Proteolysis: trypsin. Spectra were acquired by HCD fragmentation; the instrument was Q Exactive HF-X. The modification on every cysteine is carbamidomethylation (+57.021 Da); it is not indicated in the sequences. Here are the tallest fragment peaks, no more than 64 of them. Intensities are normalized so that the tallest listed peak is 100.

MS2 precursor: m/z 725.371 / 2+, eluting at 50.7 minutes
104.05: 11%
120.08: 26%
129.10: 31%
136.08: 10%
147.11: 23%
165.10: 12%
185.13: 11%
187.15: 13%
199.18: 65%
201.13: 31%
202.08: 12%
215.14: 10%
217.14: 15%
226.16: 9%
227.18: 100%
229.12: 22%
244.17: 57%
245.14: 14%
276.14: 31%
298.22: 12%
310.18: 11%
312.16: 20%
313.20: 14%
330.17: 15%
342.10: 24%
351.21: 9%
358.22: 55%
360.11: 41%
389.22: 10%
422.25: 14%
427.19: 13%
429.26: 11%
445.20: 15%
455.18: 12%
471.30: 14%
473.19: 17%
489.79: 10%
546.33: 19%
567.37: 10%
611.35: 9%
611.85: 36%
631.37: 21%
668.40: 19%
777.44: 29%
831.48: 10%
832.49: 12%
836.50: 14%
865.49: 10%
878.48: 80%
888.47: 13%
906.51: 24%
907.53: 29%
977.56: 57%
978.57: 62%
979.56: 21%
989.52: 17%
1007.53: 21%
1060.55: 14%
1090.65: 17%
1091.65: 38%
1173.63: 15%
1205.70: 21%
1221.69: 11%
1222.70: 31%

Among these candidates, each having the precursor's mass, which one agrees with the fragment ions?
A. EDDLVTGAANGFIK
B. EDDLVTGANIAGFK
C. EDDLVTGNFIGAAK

The peptide is EDDLVTGANIAGFK (B). Matched b and y ions: 5 for A, 7 for B and 5 for C.

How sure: probable
Annotated peaks:
- y1+, 147.11
- y3+, 351.21
- y4+, 422.25
- y8+, 777.44
- y8++, 389.22
- y9+, 878.48
- y10+, 977.56
- y11+, 1090.65
- b3+, 360.11
- b4+, 473.19
- y1-H2O+, 129.10
- b3-H2O+, 342.10
- b4-H2O+, 455.18
- a4+, 445.20
- imm. F, 120.08
- y10+ iso1, 978.57